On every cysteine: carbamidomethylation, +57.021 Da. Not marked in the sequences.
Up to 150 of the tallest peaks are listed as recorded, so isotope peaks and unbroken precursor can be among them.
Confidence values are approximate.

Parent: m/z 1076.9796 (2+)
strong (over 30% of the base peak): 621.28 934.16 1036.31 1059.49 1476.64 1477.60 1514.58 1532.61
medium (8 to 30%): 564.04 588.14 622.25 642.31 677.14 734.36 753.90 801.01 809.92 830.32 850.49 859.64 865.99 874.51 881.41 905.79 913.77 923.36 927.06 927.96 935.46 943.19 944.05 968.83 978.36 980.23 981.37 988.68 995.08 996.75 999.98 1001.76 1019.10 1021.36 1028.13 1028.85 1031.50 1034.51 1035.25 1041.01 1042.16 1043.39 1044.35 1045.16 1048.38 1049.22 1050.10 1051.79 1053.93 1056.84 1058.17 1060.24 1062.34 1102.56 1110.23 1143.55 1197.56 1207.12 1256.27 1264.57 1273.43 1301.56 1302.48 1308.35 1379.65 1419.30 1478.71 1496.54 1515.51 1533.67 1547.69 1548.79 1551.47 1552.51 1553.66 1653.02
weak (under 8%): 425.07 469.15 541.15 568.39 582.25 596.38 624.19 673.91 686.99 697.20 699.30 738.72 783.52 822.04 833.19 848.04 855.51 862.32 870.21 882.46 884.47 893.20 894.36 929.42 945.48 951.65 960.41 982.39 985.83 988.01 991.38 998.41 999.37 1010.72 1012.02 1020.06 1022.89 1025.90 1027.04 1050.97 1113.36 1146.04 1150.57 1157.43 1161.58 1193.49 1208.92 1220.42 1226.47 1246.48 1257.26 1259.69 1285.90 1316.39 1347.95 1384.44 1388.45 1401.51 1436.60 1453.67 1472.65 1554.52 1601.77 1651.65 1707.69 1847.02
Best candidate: ESTQCAPN(+0.98)GYYFIPVYDK
Match probability: 0.98
Mods: deamidation on N8
Molecular formula: C98H137N21O32S
Theoretical neutral mass: 2151.9459 Da
Cleavages seen: 9 of 17
Order not fixed by the main ion series: E1-Q4, G9-Y11, P14-V15, Y16-K18
Identified fragments: y3 at 425.07; b5-H2O at 588.14; y5 at 621.28; y5 isotope at 622.25; b6 at 677.14; y6 at 734.36; y7 at 881.41; y7 isotope at 882.46; y10-H2O at 1246.48; y10 at 1264.57; y11 at 1379.65; b12-H2O at 1401.51; y12 at 1476.64; y12 isotope at 1477.60; b13-H2O at 1514.58; b13-H2O isotope at 1515.51; b13 at 1532.61; b13 isotope at 1533.67; y13 at 1547.69; y13 isotope at 1548.79; y14 at 1707.69

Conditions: Digestion enzyme: trypsin. Fragmented using CID. Low-resolution MS/MS; allow 0.5 m/z on fragment masses.